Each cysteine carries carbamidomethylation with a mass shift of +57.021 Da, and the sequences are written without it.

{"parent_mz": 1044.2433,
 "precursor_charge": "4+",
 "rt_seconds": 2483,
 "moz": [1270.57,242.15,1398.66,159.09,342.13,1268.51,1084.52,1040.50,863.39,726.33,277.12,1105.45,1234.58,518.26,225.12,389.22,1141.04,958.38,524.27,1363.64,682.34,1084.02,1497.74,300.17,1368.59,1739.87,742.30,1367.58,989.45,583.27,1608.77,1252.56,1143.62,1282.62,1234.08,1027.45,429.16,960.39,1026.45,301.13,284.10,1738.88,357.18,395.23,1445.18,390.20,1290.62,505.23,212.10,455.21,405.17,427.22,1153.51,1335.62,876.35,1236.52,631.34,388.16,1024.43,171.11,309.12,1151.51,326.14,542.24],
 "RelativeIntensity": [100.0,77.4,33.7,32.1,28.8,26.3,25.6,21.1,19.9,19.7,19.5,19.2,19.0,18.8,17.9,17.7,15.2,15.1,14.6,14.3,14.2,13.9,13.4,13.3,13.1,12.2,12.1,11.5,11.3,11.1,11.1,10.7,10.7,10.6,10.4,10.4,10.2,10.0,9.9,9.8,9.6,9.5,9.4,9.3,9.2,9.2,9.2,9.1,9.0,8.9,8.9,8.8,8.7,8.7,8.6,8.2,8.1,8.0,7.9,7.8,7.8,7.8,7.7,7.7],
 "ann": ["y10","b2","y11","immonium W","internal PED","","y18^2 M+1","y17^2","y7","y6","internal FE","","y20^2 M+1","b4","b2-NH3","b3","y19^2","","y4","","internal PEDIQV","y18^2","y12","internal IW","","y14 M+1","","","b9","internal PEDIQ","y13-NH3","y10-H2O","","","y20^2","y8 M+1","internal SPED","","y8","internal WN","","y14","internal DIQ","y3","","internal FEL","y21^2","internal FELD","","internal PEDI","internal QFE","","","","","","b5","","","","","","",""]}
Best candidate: IQFELDGADYNQTVIWNSPEDIQVKPFYHSDEFTK (almost certain, 99%)
Explained intensity: 73%
Cleavages seen: 19 of 34
Protein's organism: Flavobacterium johnsoniae
Precursor neutral mass: 4172.944 Da

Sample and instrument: organism=Flavobacterium johnsoniae UW101. The digest was prepared with trypsin. Instrument of acquisition: Orbitrap Fusion Lumos.